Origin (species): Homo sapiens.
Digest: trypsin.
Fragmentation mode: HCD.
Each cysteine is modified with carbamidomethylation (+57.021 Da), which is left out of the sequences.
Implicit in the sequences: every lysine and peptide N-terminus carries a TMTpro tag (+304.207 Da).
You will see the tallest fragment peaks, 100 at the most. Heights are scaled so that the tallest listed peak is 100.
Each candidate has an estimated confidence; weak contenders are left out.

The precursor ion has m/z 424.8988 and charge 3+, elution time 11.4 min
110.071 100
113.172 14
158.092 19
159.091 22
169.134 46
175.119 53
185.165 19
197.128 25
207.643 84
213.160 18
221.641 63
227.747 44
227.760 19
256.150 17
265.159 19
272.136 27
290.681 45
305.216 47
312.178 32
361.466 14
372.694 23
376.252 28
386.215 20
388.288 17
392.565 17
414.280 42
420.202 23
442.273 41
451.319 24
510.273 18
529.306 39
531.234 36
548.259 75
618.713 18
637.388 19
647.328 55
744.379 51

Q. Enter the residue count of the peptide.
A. Residue count: 8.

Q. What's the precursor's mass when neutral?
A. 1271.675 Da = 3 × (m/z − 1.00728).

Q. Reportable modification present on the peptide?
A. No.

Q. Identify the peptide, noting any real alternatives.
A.
1) HSPVQMNR, 0.99

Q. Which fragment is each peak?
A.
110.071	imm H
158.092	y_1-NH3
169.134	internal PV-CO
175.119	y_1
197.128	internal PV
221.641	b_1^2
256.150	b_2-H2O^2
265.159	b_2^2
272.136	y_2-NH3
305.216	intact tag
372.694	y_6^2
414.280	a_1
420.202	y_3
442.273	b_1
529.306	b_2
531.234	y_4-NH3
548.259	y_4
647.328	y_5
744.379	y_6

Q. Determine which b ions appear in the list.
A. b1 and b2.

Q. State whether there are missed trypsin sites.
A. Zero.

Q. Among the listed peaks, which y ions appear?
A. y1, y3, y4, y5 and y6.